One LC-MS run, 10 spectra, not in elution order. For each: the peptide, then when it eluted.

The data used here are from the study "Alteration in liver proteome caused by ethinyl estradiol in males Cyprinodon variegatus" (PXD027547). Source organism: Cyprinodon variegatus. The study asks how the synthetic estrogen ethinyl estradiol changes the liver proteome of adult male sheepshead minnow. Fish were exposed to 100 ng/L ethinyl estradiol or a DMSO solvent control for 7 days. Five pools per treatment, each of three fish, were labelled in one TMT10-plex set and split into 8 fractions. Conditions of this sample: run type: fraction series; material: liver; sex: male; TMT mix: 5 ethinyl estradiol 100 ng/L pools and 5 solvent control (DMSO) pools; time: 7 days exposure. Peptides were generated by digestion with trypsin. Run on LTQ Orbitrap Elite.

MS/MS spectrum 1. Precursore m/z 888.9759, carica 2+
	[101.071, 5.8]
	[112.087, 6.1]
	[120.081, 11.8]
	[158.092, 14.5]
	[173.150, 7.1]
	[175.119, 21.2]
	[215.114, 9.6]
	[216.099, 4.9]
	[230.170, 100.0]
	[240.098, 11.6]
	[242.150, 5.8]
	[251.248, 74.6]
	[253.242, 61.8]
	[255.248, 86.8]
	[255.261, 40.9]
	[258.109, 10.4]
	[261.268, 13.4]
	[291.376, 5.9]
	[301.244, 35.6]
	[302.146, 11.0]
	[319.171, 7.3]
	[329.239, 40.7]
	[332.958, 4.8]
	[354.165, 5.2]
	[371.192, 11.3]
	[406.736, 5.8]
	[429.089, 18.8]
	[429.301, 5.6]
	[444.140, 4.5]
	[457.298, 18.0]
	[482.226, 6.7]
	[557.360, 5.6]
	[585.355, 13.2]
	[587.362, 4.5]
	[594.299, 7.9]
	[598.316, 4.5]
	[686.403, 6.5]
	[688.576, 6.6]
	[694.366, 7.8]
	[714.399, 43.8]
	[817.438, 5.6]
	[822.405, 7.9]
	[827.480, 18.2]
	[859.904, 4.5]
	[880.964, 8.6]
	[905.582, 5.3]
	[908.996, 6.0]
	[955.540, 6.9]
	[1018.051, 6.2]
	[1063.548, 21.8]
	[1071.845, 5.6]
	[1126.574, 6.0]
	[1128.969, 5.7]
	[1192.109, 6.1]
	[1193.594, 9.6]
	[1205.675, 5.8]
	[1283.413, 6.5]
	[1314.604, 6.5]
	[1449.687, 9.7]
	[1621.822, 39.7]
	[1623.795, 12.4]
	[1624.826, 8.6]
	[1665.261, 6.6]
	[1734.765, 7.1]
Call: (+229.16)-VQQELQEVFGASGR, secure
Peaks accounted for: imm Q 101.071 | imm R-NH3 112.087 | imm F 120.081 | y1-NH3 158.092 | y1 175.119 | y2-NH3 215.114 | internal GAS 216.099 | whole tag 230.170 | a1 301.244 | y3-NH3 302.146 | y3 319.171 | b1 329.239 | internal QEL 371.192 | a2 429.301 | b2 457.298 | a3 557.360 | b3 585.355 | y6 594.299 | a4 686.403 | b4 714.399 | y8 822.405 | b5 827.480 | b6 955.540 | y10 1063.548
Eluted at 142.9 min

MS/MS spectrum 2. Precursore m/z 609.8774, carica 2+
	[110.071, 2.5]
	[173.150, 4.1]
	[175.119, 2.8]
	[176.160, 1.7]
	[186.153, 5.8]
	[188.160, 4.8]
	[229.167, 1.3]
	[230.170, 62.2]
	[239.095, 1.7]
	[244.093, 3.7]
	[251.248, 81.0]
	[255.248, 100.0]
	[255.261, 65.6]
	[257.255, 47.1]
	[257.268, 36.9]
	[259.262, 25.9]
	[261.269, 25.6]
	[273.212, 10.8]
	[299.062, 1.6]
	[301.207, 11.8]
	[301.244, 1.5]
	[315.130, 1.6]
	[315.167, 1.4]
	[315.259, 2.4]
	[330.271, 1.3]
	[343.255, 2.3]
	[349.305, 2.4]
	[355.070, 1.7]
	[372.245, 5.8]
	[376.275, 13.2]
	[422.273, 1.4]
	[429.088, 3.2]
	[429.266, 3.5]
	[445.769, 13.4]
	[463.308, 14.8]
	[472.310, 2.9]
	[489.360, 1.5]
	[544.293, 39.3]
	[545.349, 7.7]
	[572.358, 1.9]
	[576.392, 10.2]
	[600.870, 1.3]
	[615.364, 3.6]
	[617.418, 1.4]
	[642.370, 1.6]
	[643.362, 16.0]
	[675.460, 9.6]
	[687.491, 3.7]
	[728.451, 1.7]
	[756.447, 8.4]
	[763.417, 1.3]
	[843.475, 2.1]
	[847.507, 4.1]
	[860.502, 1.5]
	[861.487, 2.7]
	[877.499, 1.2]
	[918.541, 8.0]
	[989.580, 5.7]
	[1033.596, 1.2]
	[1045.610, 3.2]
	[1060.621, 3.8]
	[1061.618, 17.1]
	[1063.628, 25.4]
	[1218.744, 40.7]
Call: (+229.16)-AQN(+0.98)VLSK(+229.16), secure
Peaks accounted for: whole tag 230.170 | a1 273.212 | b1 301.207 | y1 376.275 | b2 429.266 | y2 463.308 | b3 544.293 | y3 576.392 | parent-H2O^2+ 600.870 | a4 615.364 | b4 643.362 | y4 675.460 | a5 728.451 | b5 756.447 | b6 843.475 | y6 918.541 | parent 1218.744
Eluted at 83.0 min

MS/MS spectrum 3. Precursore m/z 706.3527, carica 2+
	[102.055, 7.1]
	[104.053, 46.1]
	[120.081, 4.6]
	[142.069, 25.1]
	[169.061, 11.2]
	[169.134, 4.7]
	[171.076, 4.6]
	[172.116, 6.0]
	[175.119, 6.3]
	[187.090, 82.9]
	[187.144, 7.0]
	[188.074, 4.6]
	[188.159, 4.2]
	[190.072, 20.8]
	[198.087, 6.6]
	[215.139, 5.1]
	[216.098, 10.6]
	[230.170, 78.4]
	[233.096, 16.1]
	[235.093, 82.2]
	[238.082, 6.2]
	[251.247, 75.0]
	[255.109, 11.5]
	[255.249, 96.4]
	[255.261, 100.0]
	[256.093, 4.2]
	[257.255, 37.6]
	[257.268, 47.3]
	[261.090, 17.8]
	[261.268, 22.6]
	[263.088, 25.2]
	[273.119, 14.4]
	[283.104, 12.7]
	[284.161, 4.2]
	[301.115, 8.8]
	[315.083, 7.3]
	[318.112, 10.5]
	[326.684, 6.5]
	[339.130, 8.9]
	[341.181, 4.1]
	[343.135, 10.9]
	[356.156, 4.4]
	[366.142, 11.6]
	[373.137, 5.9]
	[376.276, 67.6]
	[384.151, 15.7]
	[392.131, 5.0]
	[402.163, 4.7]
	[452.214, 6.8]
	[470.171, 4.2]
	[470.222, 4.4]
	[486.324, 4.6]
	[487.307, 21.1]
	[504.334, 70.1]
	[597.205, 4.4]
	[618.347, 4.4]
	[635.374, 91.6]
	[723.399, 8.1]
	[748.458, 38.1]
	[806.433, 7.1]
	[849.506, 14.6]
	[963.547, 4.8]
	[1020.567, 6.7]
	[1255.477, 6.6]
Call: MMEGNTLMQK(+229.16), secure
Peaks accounted for: imm E 102.055 | imm M 104.053 | whole tag 230.170 | a2 235.093 | internal GNT-H2O 255.109 | b2 263.088 | internal GNT 273.119 | internal EGN-H2O 283.104 | internal EGN 301.115 | internal MEG 318.112 | y1 376.276 | b3 392.131 | internal EGNT 402.163 | y2-H2O 486.324 | y2-NH3 487.307 | y2 504.334 | y3-NH3 618.347 | y3 635.374 | y4 748.458 | y5 849.506 | y6 963.547 | y7 1020.567
Eluted at 85.7 min

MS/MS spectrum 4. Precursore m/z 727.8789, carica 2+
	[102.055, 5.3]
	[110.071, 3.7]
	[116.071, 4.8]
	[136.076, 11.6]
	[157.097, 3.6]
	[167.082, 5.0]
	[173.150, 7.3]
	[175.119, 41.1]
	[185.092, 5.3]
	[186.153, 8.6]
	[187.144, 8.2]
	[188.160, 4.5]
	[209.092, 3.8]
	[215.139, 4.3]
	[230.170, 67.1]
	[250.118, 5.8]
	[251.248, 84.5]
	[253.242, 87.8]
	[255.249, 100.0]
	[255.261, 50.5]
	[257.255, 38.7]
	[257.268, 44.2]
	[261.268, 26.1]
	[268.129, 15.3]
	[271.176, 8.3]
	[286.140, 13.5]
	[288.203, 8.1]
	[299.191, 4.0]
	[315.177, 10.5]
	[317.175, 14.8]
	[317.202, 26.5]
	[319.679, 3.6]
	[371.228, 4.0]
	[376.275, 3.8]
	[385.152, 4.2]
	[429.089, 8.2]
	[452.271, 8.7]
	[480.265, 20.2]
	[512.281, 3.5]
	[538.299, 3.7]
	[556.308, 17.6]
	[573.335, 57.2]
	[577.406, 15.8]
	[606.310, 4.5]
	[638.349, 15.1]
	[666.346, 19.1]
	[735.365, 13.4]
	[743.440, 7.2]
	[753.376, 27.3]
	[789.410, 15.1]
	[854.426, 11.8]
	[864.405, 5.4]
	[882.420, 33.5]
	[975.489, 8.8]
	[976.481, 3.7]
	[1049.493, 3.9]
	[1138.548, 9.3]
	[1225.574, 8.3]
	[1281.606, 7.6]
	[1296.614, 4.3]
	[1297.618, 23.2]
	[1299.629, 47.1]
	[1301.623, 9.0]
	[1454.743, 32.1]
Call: (+229.16)-SYWSEPSTIR, secure
Peaks accounted for: imm E 102.055 | imm Y 136.076 | y1 175.119 | whole tag 230.170 | internal PST-H2O 268.129 | y2-NH3 271.176 | internal PST 286.140 | y2 288.203 | b1 317.202 | a2 452.271 | b2 480.265 | y5-NH3 556.308 | y5 573.335 | a3 638.349 | b3 666.346 | b4-H2O 735.365 | b4 753.376 | y7 789.410 | a5 854.426 | b5-H2O 864.405 | b5 882.420 | y8 975.489 | y9 1138.548 | parent 1454.743
Eluted at 96.6 min

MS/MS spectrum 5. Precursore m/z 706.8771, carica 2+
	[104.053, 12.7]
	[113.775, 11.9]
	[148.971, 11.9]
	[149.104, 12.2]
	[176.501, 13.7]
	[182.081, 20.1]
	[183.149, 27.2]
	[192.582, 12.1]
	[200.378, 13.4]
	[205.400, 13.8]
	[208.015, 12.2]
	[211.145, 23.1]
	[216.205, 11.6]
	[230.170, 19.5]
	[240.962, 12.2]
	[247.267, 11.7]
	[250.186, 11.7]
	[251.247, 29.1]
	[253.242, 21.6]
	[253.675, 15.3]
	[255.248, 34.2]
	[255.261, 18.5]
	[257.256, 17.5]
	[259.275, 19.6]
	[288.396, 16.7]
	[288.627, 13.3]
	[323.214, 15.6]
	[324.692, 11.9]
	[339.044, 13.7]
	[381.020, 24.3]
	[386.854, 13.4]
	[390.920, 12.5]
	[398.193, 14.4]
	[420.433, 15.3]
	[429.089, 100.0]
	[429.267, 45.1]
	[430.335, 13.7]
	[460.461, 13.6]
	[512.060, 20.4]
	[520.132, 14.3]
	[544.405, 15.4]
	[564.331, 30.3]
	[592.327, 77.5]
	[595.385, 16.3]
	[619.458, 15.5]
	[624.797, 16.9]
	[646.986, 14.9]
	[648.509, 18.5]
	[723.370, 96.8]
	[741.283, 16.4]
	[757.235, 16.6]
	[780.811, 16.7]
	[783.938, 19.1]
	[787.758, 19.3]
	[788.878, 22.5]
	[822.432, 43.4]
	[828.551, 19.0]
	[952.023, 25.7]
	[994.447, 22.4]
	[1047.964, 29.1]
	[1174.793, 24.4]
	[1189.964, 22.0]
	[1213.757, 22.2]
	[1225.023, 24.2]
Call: (+229.16)-AQYMVQPLAY, secure
Peaks accounted for: imm M 104.053 | y1 182.081 | whole tag 230.170 | b2 429.267 | a3 564.331 | b3 592.327 | b4 723.370 | b5 822.432
Eluted at 145.6 min

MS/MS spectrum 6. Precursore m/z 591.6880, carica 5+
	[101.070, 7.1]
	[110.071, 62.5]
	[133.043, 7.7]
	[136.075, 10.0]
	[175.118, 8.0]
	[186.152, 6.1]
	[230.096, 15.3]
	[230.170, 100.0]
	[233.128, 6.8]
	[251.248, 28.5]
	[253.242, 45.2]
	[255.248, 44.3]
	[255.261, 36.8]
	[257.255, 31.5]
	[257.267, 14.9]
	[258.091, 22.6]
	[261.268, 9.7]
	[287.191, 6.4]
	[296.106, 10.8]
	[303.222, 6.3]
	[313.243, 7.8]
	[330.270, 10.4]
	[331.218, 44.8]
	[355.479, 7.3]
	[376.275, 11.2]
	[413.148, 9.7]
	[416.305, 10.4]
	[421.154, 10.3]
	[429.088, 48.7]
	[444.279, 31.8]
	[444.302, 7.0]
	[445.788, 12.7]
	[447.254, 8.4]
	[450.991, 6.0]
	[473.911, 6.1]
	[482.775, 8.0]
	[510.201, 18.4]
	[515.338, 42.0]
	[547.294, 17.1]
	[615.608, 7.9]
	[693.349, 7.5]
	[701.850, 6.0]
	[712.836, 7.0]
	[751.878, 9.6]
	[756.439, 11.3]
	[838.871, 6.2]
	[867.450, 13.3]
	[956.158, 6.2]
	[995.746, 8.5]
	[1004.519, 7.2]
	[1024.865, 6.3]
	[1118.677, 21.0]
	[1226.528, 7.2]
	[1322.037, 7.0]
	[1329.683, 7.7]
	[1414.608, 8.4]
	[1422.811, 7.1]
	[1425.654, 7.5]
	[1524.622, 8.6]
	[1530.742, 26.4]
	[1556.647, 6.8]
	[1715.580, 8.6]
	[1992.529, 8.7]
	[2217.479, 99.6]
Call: (+229.16)-TLAPGSHAEHDGQPYC(+57.02)HK(+229.16)PC(+57.02)YA, secure
Peaks accounted for: imm Q 101.070 | imm H 110.071 | imm C(cam) 133.043 | imm Y 136.075 | whole tag 230.170 | a1 303.222 | b1 331.218 | y3 413.148 | a2 416.305 | internal PYC(+57.02) 421.154 | b2 444.302 | b7^2+ 447.254 | b8^2+ 482.775 | y4 510.201 | b3 515.338 | b9^2+ 547.294 | b12^2+ 701.850 | y9^2+ 712.836 | b6 756.439 | y5 867.450 | y6 1004.519 | b13 1530.742
Eluted at 65.5 min

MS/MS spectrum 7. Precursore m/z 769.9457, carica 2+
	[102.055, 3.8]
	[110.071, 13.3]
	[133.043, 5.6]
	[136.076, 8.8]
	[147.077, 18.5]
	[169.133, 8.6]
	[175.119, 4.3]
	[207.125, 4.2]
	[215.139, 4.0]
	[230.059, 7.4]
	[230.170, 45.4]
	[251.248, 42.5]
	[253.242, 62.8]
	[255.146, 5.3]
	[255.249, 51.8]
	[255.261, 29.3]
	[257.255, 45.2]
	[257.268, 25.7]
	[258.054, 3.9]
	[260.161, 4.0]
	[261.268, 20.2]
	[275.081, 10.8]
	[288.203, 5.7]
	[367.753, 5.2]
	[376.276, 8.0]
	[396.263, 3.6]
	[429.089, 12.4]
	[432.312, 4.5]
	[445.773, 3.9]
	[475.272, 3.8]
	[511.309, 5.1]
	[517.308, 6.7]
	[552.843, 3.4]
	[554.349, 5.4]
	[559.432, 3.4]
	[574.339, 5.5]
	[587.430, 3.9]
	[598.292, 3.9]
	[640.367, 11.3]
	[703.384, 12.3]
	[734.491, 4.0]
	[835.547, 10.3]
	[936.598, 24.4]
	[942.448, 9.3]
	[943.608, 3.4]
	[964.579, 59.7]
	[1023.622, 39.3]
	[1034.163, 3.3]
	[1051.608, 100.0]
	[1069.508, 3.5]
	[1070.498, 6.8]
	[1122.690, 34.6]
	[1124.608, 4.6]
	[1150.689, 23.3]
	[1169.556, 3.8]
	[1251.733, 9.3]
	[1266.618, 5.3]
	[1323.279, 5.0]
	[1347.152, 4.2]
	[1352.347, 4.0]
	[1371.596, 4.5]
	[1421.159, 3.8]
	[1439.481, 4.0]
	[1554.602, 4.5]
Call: (+229.16)-K(+229.16)FTESVELQ, secure
Peaks accounted for: imm E 102.055 | y1 147.077 | whole tag 230.170 | y2 260.161 | b5-H2O^2+ 517.308 | a1 559.432 | b1 587.430 | b7^2+ 640.367 | b2 734.491 | b3 835.547 | a4 936.598 | b4 964.579 | a5 1023.622 | b5 1051.608 | a6 1122.690 | b6 1150.689
Eluted at 103.7 min

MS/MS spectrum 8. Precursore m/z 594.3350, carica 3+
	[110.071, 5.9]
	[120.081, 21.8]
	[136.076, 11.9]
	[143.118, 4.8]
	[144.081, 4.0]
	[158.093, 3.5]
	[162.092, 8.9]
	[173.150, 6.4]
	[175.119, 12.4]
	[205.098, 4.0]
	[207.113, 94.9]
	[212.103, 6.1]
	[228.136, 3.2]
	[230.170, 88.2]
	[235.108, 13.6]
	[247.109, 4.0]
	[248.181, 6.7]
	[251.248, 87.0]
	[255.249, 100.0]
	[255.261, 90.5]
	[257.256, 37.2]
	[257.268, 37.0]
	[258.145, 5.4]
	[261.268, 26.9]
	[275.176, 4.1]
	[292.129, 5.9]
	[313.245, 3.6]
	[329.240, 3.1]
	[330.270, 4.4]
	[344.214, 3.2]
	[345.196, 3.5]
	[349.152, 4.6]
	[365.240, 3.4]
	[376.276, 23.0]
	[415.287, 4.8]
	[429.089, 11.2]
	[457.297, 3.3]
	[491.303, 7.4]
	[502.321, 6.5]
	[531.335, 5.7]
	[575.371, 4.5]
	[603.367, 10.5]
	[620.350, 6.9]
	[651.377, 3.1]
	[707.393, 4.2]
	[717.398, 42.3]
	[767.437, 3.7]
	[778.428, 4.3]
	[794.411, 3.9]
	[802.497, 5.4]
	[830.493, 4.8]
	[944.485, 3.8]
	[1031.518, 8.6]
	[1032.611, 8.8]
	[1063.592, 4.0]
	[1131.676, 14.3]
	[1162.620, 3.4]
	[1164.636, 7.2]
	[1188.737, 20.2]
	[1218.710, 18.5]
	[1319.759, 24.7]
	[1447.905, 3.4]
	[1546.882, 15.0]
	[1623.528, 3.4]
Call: SFGGITSGK(+229.16)PEDK(+229.16), secure
Peaks accounted for: imm F 120.081 | a2 207.113 | internal GGI 228.136 | whole tag 230.170 | b2 235.108 | b3 292.129 | b4 349.152 | y1 376.276 | y2 491.303 | internal SGK(+229.16) 502.321 | internal TSGK(+229.16) 603.367 | y3 620.350 | y8-H2O^2+ 651.377 | y4 717.398 | y6 1131.676 | y7 1218.710 | y8 1319.759 | y11 1546.882
Eluted at 75.2 min

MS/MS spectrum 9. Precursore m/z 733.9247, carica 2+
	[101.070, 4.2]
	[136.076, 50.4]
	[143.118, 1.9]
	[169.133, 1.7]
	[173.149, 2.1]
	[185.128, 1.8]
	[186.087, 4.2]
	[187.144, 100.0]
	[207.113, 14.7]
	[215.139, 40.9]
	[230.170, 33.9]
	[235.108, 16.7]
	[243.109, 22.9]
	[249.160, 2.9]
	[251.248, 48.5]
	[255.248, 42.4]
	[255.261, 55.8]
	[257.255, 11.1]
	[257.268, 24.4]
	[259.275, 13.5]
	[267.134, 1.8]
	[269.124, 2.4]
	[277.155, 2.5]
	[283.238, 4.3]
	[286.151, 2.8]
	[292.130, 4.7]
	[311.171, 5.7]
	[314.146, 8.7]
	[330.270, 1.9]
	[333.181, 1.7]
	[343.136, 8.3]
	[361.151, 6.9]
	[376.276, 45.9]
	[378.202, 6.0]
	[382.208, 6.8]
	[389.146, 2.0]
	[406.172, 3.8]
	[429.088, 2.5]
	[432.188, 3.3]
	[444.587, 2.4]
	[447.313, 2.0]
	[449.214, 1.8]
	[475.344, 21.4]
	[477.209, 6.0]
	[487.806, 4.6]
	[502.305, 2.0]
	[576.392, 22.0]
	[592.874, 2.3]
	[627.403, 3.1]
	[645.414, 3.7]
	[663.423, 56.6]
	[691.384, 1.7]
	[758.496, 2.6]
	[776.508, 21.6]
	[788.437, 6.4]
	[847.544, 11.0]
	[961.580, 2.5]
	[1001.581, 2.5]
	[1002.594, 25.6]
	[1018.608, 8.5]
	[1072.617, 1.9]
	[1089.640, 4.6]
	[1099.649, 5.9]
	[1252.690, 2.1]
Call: TIYAGNALSTVK(+229.16), secure
Peaks accounted for: imm Y 136.076 | internal AL 185.128 | internal NA 186.087 | a2 187.144 | internal YA-CO 207.113 | b2 215.139 | whole tag 230.170 | internal YA 235.108 | internal AGN 243.109 | internal IY-CO 249.160 | internal IY 277.155 | internal YAG 292.130 | internal AGNA 314.146 | y1 376.276 | b3 378.202 | internal YAGN 406.172 | y2 475.344 | y3 576.392 | y4-H2O 645.414 | y4 663.423 | y5-H2O 758.496 | y5 776.508 | y6 847.544 | y7 961.580 | y8-NH3 1001.581 | y8 1018.608 | y9-NH3 1072.617 | y9 1089.640
Eluted at 94.1 min

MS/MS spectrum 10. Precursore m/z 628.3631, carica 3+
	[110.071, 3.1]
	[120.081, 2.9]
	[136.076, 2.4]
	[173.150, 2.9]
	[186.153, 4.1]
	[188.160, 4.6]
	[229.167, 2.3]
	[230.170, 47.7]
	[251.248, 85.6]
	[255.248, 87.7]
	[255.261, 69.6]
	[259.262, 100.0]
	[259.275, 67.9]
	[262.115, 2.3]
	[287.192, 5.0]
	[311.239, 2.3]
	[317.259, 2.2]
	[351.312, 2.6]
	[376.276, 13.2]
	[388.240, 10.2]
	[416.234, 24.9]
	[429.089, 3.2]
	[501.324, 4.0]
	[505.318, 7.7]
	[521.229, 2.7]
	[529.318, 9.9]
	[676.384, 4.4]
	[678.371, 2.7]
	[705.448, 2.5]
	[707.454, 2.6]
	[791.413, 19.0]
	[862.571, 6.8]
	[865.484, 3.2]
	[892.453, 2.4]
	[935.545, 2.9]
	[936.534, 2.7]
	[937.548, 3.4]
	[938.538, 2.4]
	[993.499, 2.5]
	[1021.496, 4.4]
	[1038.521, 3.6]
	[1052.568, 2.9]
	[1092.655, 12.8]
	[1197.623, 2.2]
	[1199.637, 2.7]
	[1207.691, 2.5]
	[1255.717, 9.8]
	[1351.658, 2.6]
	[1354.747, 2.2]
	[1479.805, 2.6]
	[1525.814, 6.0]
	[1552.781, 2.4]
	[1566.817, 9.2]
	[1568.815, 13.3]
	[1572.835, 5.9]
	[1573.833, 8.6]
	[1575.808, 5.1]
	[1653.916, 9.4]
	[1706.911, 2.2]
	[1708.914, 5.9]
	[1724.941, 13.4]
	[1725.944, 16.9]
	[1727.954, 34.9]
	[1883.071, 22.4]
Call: (+229.16)-GEIFDTEK(+229.16)EK(+229.16), secure
Peaks accounted for: imm F 120.081 | whole tag 230.170 | b1 287.192 | y1 376.276 | a2 388.240 | b2 416.234 | a3 501.324 | y2 505.318 | b3 529.318 | b4 676.384 | b5 791.413 | y3 862.571 | b6 892.453 | b7 1021.496 | y5 1092.655 | y6 1207.691 | y7 1354.747 | parent 1883.071
Eluted at 90.4 min